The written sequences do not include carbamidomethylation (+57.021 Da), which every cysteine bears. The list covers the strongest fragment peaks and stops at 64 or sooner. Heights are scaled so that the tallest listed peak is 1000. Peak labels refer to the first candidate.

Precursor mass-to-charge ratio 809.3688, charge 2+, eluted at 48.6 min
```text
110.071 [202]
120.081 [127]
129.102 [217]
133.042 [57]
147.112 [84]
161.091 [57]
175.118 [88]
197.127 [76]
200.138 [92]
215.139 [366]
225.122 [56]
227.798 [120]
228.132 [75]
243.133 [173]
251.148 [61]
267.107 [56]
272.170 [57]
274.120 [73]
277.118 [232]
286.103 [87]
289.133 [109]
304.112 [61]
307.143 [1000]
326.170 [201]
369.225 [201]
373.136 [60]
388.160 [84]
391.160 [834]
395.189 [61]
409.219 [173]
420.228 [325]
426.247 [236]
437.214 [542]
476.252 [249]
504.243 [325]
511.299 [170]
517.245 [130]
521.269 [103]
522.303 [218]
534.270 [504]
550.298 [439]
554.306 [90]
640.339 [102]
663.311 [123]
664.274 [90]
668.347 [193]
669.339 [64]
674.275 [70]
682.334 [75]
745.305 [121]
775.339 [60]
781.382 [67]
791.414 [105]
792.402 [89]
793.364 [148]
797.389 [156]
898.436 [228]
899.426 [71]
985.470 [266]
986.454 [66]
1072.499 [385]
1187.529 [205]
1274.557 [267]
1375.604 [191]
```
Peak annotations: 175.118 = y1 +R, 272.170 = y2 +P, 369.225 = y3 +P, 426.247 = y4 +G, 554.306 = y5 +Q, 668.347 = y6 +N, 797.389 = y7 +E, 898.436 = y8 +T, 985.470 = y9 +S, 1072.499 = y10 +S, 1187.529 = y11 +D, 1274.557 = y12 +S, 1375.604 = y13 +T, 243.133 = b2 +EL, 409.219 = y4-NH3, 225.122 = b2-H2O, 326.170 = b3-H2O, 215.139 = a2, 286.103 = internal TSD-H2O, 304.112 = internal TSD
Ranking:
* ELTSDSSTENQGPPR (99%)
PTMs: none | Molecular formula: C64H104N20O29 | Calculated monoisotopic mass: 1616.7278 Da | Error: -2.9 ppm | Matched intensity: 32% | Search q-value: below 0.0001 | Taxon: Mus musculus | Observed mass: 1616.723 Da | Order taken from the database: E1-L2

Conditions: The sample was prepared from Mus musculus. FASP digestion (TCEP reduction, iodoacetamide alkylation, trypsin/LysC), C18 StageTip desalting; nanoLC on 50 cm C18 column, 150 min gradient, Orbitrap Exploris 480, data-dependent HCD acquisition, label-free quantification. Cleaved with trypsin. Instrument and fragmentation method: Orbitrap Exploris 480, HCD.